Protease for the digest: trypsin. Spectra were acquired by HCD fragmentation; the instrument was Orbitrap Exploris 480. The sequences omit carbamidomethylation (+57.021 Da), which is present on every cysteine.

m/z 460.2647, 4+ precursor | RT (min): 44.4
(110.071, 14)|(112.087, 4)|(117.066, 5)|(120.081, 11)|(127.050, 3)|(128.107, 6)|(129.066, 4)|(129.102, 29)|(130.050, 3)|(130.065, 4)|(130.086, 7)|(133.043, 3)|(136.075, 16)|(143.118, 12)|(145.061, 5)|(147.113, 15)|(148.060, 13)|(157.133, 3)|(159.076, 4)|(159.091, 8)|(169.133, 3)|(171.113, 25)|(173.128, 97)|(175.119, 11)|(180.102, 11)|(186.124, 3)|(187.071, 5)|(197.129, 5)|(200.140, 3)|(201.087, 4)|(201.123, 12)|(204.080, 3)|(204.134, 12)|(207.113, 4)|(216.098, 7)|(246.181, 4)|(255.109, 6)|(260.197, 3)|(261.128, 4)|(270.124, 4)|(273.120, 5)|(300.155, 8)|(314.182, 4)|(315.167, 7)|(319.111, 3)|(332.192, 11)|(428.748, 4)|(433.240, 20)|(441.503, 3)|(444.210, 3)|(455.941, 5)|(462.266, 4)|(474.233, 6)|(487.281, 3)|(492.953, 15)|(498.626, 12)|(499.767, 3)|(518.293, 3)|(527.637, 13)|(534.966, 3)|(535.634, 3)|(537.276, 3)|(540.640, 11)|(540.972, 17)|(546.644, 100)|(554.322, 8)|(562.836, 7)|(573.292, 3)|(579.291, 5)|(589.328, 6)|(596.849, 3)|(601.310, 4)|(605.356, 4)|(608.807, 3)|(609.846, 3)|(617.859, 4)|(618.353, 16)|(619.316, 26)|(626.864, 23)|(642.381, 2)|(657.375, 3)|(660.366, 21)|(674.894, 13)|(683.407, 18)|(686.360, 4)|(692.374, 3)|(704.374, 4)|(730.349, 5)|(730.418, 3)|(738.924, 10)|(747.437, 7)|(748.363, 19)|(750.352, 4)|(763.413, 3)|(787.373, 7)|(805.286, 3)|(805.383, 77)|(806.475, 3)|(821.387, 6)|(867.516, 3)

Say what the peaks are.
y1: 175.12
y6: 657.38
y8: 867.52
y10 2+: 562.84
y12 2+: 683.41
y12 3+: 455.94
y13 2+: 747.44
y13 3+: 498.63
y14 3+: 527.64
y15 3+: 546.64
b2: 201.12
y10-NH3 2+: 554.32
y12-NH3 2+: 674.89
y13-NH3 2+: 738.92
a2: 173.13
internal-GSQ-H2O: 255.11
internal-GSQ: 273.12
Imm-R-NH3: 112.09

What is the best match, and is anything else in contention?
SIGSQIQTRPIAGTRPR
Assignment confidence: almost certain
Alternative assignments: none close